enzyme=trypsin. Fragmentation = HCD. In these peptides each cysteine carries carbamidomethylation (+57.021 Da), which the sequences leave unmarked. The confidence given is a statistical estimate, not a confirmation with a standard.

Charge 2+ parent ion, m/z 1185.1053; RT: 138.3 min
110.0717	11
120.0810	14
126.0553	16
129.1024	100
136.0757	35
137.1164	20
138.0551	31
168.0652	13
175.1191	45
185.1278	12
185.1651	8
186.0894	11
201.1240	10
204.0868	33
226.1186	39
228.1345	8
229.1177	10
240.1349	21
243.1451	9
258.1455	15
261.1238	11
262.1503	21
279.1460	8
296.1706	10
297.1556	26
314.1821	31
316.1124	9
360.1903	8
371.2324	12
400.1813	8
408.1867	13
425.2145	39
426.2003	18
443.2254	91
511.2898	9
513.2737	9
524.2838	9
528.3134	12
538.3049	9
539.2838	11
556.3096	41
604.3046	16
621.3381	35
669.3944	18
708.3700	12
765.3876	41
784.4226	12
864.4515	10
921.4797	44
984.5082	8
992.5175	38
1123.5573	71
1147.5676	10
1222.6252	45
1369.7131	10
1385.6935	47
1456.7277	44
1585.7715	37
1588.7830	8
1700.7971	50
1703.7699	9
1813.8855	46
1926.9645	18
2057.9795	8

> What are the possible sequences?
ANKEILDEAYVMAGVGSPYVSR
Match confidence: very strong, 99%
Other possibilities: n/a

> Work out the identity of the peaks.
  443.2254 b(4)
  1123.5573 y(11)
  1700.7971 y(16)
  1385.6935 y(13)
  1813.8855 y(17)
  1222.6252 y(12)
  175.1191 y(1)
  921.4797 y(9)
  1456.7277 y(14)
  556.3096 b(5)
  765.3876 y(7)
  425.2145 b(4)-H2O
  992.5175 y(10)
  1585.7715 y(15)
  621.3381 y(5)
  136.0757 imm. Y
  314.1821 b(3)
  297.1556 b(3)-NH3
  240.1349 internal KE-H2O
  262.1503 y(2)
  1926.9645 y(18)
  426.2003 b(4)-NH3
  669.3944 b(6)
  604.3046 y(5)-NH3
  258.1455 internal KE
  371.2324 internal KEI
  708.3700 y(6)
  784.4226 b(7)
  528.3134 a(5)
  539.2838 b(5)-NH3
  261.1238 internal PY
  186.0894 b(2)
  864.4515 y(8)
  229.1177 internal LD
  296.1706 b(3)-H2O
  201.1240 internal LD-CO
  1147.5676 b(10)
  524.2838 y(4)
  538.3049 b(5)-H2O
  243.1451 internal NK
  316.1124 internal DEA
  984.5082 b(9)
  228.1345 internal AGV
  360.1903 internal PYV

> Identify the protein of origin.
Receptor tyrosine-protein kinase erbB-2 (ERBB2, P04626), residues 763 to 784.

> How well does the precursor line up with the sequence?
The mass error is +9.6 ppm, as the calculated m/z is 1185.0939.

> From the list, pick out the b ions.
b2, b3, b4, b5, b6, b7, b9 and b10.

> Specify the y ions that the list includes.
y1, y2, y4, y5, y6, y7, y8, y9, y10, y11, y12, y13, y14, y15, y16, y17 and y18.